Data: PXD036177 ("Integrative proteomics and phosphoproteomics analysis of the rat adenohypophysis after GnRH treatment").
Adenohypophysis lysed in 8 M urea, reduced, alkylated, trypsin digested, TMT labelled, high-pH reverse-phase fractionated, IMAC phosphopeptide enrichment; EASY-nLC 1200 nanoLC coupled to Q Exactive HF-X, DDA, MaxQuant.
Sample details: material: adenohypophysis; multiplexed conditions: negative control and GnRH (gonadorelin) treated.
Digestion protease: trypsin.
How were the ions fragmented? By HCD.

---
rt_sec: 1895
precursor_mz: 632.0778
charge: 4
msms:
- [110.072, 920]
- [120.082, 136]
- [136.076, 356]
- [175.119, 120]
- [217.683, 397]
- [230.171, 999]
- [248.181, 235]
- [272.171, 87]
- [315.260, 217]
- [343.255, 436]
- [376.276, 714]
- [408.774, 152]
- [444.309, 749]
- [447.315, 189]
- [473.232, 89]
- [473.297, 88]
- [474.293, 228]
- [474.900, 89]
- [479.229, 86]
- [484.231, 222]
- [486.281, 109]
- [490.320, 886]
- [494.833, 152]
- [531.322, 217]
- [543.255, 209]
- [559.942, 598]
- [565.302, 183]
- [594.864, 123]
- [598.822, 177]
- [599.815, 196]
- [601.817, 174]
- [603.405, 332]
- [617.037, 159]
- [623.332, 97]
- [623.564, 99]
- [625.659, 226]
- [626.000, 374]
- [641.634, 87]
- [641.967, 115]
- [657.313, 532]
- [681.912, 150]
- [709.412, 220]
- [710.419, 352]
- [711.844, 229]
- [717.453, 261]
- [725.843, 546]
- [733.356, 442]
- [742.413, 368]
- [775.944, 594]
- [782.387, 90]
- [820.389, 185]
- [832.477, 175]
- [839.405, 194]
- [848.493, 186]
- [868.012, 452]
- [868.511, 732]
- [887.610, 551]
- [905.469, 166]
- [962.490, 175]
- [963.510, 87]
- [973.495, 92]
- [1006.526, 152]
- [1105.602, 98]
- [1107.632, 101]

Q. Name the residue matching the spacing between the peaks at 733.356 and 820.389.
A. It works out to 87.033, which fits serine (S) (residue mass 87.032).

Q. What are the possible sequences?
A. [TMT6plex]-ATSEDSHQLDHINMNLNK[TMT6plex] 0.99

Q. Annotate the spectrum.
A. immonium H (110.072); cleaved tag (230.171); y1 (376.276); y2-17 (473.297); b7^2 (479.229); b11^3 (484.231); y2 (490.320); b8^2 (543.255); b13^3 (559.942); y3 (603.405); b15^3 (641.634); b15^3 M+1 (641.967); b10^2 (657.313); y4 (717.453); b11^2 (725.843); b5 (733.356); b12^2 (782.387); b6 (820.389); b13^2 (839.405); y5 (848.493)